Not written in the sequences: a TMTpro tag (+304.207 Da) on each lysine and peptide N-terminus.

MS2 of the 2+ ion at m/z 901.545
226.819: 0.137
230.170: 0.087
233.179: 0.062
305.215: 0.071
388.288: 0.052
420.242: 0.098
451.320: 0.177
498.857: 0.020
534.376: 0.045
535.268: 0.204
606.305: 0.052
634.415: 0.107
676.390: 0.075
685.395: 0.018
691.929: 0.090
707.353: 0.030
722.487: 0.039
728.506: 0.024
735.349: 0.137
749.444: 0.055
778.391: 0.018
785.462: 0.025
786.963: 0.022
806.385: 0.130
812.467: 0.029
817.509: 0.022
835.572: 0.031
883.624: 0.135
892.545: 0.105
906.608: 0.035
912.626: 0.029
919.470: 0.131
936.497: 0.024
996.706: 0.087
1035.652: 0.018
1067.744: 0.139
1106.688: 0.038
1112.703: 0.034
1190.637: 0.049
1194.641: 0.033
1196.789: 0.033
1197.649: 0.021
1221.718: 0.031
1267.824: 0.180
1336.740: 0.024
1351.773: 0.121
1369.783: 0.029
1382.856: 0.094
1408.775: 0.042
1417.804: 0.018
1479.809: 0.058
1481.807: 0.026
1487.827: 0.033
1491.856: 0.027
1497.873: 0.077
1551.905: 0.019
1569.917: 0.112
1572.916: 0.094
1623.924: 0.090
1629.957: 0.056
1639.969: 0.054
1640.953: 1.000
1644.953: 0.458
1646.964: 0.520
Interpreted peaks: y1 (451.320), y2 (883.624), y3 (996.706), y4 (1067.744), y4 2+ (534.376), y5 (1196.789), y6 (1267.824), y6 2+ (634.415), y7 (1382.856), y7 2+ (691.929), b1 (420.242), b2 (535.268), b3 (606.305), b4 (735.349), b5 (806.385), b6 (919.470), b7 (1351.773), b7 2+ (676.390), a4 (707.353), a5 (778.391), parent-H2O 2+ (892.545), whole tag (305.215)
Possible sequences:
  DDAEALKK [0.99]
Modified residues: only the fixed ones | Theoretical neutral mass: 1801.0767 Da | Backbone bonds with an ion: 7 of 7 | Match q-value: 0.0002 | Neutral mass: 1801.075 Da

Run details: The peptides come from proteins digested with trypsin. Instrument = Orbitrap Fusion Lumos.